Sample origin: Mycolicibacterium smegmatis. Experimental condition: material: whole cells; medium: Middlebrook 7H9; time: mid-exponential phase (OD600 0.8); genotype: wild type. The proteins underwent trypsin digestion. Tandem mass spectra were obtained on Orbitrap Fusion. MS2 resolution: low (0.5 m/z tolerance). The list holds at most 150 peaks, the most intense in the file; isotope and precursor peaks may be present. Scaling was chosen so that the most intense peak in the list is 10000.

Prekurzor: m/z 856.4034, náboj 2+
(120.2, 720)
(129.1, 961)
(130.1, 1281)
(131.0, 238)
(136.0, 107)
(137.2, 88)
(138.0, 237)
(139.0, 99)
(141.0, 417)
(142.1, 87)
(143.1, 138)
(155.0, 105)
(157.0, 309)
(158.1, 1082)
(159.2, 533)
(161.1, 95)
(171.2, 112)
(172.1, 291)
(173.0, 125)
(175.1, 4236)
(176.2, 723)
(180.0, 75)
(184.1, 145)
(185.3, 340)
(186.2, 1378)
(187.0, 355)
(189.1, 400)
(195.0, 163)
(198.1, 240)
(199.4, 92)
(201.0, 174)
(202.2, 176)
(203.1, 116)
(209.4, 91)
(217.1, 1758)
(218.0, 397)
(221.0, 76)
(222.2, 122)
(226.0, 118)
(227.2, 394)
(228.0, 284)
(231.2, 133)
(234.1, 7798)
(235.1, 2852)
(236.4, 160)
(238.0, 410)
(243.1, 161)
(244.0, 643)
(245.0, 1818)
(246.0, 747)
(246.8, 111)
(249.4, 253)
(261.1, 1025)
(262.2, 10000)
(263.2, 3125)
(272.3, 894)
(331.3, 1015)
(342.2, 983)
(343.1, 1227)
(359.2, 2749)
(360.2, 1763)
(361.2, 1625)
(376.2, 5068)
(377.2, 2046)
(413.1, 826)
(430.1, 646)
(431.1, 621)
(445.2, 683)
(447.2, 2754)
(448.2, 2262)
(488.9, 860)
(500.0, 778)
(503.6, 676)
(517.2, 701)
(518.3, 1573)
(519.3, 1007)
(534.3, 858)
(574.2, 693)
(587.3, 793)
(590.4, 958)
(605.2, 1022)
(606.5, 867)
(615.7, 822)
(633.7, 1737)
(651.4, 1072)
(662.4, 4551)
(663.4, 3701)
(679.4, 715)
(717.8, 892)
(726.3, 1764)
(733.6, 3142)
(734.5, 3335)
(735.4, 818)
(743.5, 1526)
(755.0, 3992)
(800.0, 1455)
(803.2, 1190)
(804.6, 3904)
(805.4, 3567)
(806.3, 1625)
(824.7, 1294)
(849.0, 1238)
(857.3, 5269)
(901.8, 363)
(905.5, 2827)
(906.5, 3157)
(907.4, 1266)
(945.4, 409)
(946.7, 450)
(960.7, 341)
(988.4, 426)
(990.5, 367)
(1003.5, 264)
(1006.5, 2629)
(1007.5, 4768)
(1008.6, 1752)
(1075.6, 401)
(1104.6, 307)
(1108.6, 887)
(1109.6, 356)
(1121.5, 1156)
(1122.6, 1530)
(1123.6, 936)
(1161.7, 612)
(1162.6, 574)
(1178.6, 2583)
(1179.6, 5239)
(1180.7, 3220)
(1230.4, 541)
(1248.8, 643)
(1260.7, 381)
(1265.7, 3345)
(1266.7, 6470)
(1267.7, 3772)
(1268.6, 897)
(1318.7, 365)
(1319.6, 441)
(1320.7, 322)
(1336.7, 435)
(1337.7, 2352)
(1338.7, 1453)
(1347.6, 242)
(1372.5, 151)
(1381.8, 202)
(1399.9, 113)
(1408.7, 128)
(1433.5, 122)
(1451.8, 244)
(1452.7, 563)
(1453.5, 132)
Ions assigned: b2 = 262.2, a2 = 234.1, b3 = 376.2, y7 = 662.4, y1 = 175.1, y9 = 804.6, y14 = 1265.7, y8 = 733.6, y10 = 905.5, b4 = 447.2, b3-17 = 359.2, y11 = 1006.5, y13 = 1178.6, y5 = 518.3, y3-17 = 343.1, y12 = 1121.5, y1-17 = 158.1, y6 = 605.2, y3-18 = 342.2, b5 = 534.3, y6-18 = 587.3, immonium F = 120.2, b5-17 = 517.2, b6-17 = 574.2, b4-17 = 430.1, y15-17 = 1319.6, y15 = 1336.7, y15-18 = 1318.7, y15-17 13C = 1320.7, y1-18 = 157.0, y12-17 = 1104.6
Shortlist:
1) NFNASGDTTAAGSGTGKR [99%]
Mods: none | Theoretical neutral mass: 1710.7921 Da | Neutral mass: 1710.792 Da | Stretches of unproven order: N1-F2, G14-K17